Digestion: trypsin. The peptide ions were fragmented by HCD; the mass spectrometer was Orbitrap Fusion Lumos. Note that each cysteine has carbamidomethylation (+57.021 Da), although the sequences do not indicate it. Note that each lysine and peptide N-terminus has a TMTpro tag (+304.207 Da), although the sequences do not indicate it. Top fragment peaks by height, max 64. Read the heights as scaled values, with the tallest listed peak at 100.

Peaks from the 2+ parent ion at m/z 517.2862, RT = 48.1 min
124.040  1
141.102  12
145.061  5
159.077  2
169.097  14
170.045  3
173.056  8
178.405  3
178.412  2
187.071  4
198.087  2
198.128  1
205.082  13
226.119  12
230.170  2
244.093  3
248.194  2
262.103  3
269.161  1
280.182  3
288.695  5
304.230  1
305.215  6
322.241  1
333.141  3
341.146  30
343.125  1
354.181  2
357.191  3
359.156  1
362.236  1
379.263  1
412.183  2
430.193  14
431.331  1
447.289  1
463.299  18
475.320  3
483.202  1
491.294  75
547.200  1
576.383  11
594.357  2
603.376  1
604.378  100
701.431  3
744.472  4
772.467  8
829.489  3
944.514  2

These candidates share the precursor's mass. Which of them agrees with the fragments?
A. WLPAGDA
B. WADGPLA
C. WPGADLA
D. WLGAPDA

Pick A, WLPAGDA.

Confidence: 99%
Fragment ions: 205.082 [y2], 262.103 [y3], 333.141 [y4], 430.193 [y5], 491.294 [b1], 604.378 [b2], 701.431 [b3], 772.467 [b4], 829.489 [b5], 944.514 [b6], 187.071 [y2-18], 244.093 [y3-18], 412.183 [y5-18], 463.299 [a1], 576.383 [a2], 744.472 [a4], 141.102 [int. PA-28], 145.061 [int. GD-28], 169.097 [int. PA], 173.056 [int. GD], 226.119 [int. PAG], 341.146 [int. PAGD], 305.215 [tag ion]